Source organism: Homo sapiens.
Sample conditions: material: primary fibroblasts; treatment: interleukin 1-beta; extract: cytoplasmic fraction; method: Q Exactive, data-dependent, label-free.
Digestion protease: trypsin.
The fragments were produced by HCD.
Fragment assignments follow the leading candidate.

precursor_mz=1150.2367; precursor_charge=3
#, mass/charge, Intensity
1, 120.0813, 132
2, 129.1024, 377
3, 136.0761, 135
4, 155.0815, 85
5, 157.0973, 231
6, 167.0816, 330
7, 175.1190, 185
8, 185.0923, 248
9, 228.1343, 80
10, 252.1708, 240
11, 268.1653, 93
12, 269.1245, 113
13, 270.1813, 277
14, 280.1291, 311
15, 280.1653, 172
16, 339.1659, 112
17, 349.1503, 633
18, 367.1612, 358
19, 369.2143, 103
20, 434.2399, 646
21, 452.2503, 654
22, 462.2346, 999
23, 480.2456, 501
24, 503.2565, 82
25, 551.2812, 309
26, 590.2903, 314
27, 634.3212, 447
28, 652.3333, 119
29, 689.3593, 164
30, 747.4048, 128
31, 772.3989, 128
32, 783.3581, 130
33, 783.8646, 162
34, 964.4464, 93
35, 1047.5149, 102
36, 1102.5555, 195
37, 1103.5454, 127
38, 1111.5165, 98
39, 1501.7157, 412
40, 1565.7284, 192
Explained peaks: 120.0813 = immonium F, 175.1190 = y1, 268.1653 = int IPG, 269.1245 = int PGN, 280.1291 = b3-17, 367.1612 = b4-17, 369.2143 = int APSI, 480.2456 = b5-17, 503.2565 = y4, 551.2812 = b6-17, 590.2903 = y5, 652.3333 = b7-17, 689.3593 = y6, 772.3989 = y7-64, 783.3581 = y13^2, 783.8646 = y13^2 M+1, 964.4464 = y8, 1047.5149 = y9-64, 1111.5165 = y9, 1501.7157 = y13-64, 1565.7284 = y13
Best candidate: QAPSIATIGSTC[Carbamidomethyl]DLNLKIPGNWFQM[Oxidation]VSAQER
Chance of being right: 0.60
Other contenders: none of these, 0.40
Precursor neutral mass: 3447.688 Da